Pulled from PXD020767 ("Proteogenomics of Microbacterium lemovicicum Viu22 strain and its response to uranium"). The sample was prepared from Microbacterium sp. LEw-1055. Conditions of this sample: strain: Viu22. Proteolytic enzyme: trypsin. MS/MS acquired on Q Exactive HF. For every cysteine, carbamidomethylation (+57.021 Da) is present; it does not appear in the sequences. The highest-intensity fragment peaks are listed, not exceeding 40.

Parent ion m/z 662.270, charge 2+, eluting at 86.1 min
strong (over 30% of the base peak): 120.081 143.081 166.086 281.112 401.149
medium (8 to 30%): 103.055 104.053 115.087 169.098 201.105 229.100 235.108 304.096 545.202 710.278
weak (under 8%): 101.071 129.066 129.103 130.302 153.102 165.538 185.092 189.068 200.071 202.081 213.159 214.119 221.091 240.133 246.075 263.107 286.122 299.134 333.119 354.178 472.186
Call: AAAPMGDPSGGMDF
Estimated confidence: 90%
Mods: none | Residues the ladder does not order: P4-D7, P8-M12
Interpreted peaks: imm(M) = 104.053, a2 = 115.087, imm(F) = 120.081, b2 = 143.081, y1 = 166.086, internal-AP = 169.098, internal-PS = 185.092, internal-MG = 189.068, internal-PM-28 = 201.105, internal-SGG = 202.081, b3 = 214.119, internal-PM = 229.100, internal-AAP = 240.133, y2 = 281.112, internal-PMG = 286.122, internal-PSGG = 299.134, internal-MGD = 304.096, internal-PMGD = 401.149, internal-PSGGMD = 545.202, y7 = 710.278